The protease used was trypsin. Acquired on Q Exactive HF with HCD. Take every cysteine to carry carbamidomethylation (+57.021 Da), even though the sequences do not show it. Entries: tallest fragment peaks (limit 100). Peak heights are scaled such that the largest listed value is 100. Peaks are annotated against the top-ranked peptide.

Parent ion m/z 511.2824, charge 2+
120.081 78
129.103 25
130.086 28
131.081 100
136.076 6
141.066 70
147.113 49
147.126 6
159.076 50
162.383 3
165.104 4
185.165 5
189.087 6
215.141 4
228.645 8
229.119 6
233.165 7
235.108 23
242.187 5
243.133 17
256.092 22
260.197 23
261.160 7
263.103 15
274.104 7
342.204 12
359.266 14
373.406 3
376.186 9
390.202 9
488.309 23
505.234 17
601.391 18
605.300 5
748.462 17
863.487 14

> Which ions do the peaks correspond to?
- a2, 131.081
- imm(F), 120.081
- b2-H2O, 141.066
- b2, 159.076
- y1, 147.113
- y1-NH3, 130.086
- y1-H2O, 129.103
- int(DF-CO), 235.108
- y2, 260.197
- y4, 488.309
- b3-H2O, 256.092
- y5, 601.391
- int(IE), 243.133
- y6, 748.462
- int(DF), 263.103
- y3, 359.266
- y7, 863.487
- int(IEV), 342.204
- int(FIE), 390.202
- int(DFI), 376.186
- b3, 274.104
- int(FI-CO), 233.165
- int(FI), 261.160
- int(EV), 229.119
- y2-H2O, 242.187
- int(IE-CO), 215.141

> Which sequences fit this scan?
GTDFIEVLK
Estimated probability: 0.99
Runners-up: n/a

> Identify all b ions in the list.
b2 and b3.

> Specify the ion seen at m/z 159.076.
m/z 159.076 is identified as b2, representing the first 2 residues (GT), charge 1+.